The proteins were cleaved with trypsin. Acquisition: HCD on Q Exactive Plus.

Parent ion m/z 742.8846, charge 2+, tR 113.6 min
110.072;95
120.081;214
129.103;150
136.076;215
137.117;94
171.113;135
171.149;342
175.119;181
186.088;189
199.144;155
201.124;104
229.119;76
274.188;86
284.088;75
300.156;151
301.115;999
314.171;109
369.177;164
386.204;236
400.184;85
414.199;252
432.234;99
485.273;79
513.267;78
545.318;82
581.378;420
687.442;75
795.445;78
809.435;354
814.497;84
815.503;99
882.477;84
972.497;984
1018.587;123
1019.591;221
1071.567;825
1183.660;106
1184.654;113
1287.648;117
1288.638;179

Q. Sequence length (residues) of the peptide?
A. Number of residues: 12.

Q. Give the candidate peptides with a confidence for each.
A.
#1 ANDIVYC(nem)PPIVR (99%)

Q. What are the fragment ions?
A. y1 +R 175.119; y2 +V 274.188; y5 +PPI 581.378; y6 +C(nem) 809.435; y7 +Y 972.497; y8 +V 1071.567; y9 +I 1184.654; b2 +AN 186.088; b3 +D 301.115; b4 +I 414.199; b5 +V 513.267; b3-17 284.088; a4 386.204; a5 485.273; int DI-28 201.124; int DI 229.119; Y immonium 136.076

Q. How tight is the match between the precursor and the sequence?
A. Referenced to the computed m/z of 742.8819, the error is +3.6 ppm.

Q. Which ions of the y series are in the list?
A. y1, y2, y5, y6, y7, y8 and y9.

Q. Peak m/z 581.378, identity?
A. m/z: 581.378 | Ion: y5 | Description: the last 5 residues (PPIVR), charge 1+